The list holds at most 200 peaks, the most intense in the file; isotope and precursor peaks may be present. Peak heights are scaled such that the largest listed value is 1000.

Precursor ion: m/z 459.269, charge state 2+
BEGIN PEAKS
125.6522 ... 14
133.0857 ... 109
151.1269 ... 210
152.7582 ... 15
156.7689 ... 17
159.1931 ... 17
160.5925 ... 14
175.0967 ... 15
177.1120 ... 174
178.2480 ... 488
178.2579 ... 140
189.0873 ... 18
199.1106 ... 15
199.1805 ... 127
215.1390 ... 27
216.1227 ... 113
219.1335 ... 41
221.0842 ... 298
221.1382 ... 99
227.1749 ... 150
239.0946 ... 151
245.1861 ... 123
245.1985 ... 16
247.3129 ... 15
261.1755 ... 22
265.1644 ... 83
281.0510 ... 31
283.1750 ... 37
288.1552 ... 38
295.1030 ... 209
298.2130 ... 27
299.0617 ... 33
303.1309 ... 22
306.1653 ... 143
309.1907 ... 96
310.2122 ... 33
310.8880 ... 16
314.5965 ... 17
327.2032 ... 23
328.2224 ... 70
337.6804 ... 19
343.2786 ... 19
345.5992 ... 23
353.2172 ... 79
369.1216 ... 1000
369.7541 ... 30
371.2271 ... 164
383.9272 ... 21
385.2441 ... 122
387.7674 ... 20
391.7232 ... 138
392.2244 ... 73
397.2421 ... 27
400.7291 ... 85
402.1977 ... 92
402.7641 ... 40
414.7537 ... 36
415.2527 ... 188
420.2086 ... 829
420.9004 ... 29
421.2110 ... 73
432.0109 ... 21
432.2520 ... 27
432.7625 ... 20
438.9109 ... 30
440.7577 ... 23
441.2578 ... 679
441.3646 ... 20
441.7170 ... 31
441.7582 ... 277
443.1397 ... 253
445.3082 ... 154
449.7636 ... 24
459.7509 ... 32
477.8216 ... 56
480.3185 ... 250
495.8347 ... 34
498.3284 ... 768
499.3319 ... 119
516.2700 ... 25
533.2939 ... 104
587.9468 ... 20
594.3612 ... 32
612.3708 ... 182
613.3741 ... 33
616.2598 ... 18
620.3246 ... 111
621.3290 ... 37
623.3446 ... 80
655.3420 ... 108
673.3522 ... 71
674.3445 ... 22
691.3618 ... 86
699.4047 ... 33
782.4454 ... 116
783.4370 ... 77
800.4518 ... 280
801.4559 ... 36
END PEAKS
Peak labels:
ion	m/z
y2	219.13
y3	306.17
y4	420.21
y5	533.29
y6	620.32
y7	691.36
b2	227.17
b3	298.21
b4	385.24
b5	498.33
b6	612.37
b7	699.40
b8	800.45
y3-H2O	288.16
y4-H2O	402.20
y5-NH3	516.27
y7-H2O	673.35
b5-H2O	480.32
b6-H2O	594.36
b8-H2O	782.45
a2	199.18
internal NST	303.13
y4 isotope	421.21
b5 isotope	499.33
b6 isotope	613.37
y6 isotope	621.33
b8 isotope	801.46
Interpretation: LLASINSTV - 99%
PTMs: none
Formula: C40H72N10O14
Theoretical neutral mass: 916.5229 Da
Cleavages seen: 7 of 8
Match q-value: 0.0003
Source protein: DNA damage-binding protein 1 (DDB1, Q16531)
Location: 880-888
Order not shown by the fragments: none

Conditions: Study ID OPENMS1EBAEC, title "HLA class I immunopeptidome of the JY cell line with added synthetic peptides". Taxon: Homo sapiens. Conditions of this sample: strain: JY cell line. No digest: the peptides were measured without adding a protease. The fragments were produced by CID.